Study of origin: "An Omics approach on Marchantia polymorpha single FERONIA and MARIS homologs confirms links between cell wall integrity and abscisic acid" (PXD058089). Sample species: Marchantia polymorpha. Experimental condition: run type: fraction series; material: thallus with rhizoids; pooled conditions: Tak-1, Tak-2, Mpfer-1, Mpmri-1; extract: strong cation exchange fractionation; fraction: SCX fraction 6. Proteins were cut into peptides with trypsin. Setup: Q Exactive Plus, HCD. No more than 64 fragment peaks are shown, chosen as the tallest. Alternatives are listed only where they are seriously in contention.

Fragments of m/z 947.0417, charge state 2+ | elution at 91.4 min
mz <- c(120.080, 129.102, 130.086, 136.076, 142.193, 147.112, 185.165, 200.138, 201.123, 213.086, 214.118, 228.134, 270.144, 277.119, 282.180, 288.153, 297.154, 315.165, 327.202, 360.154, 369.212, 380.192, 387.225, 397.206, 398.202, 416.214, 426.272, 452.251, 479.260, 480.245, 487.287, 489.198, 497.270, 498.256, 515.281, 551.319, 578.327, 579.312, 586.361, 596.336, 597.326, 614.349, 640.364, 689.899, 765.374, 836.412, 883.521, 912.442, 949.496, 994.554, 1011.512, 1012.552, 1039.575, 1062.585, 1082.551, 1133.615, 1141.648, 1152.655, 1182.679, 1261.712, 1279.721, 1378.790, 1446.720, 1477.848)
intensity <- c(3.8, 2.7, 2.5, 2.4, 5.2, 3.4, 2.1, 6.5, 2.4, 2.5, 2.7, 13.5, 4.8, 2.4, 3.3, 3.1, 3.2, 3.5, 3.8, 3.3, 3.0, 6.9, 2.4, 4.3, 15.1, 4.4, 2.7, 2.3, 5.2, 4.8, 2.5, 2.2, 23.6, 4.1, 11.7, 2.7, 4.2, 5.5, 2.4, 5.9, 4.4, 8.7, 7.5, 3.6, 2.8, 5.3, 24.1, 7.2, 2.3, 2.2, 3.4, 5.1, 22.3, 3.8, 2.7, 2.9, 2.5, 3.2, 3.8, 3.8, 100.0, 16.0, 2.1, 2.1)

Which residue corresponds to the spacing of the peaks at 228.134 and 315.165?
Gap of 87.031 observed, consistent with residue mass 87.032 for serine (S).

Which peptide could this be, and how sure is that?
NLSTVVPGLEPGGIDLLAK [99%]

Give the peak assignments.
147.112 -> y(1) +K, 883.521 -> y(9), 1182.679 -> y(12) +GLE, 1279.721 -> y(13) +P, 640.364 -> y(13)++, 1378.790 -> y(14) +V, 689.899 -> y(14)++, 1477.848 -> y(15) +V, 228.134 -> b(2) +NL, 315.165 -> b(3) +S, 416.214 -> b(4) +T, 515.281 -> b(5) +V, 614.349 -> b(6) +V, 129.102 -> y(1)-H2O, 130.086 -> y(1)-NH3, 201.123 -> y(2)-NH3, 994.554 -> y(10)-H2O, 1261.712 -> y(13)-H2O, 297.154 -> b(3)-H2O, 398.202 -> b(4)-H2O, 497.270 -> b(5)-H2O, 498.256 -> b(5)-NH3, 596.336 -> b(6)-H2O, 597.326 -> b(6)-NH3, 200.138 -> a(2), 487.287 -> a(5), 270.144 -> internal-STV-H2O, 288.153 -> internal-STV, 387.225 -> internal-STVV, 397.206 -> internal-PGLE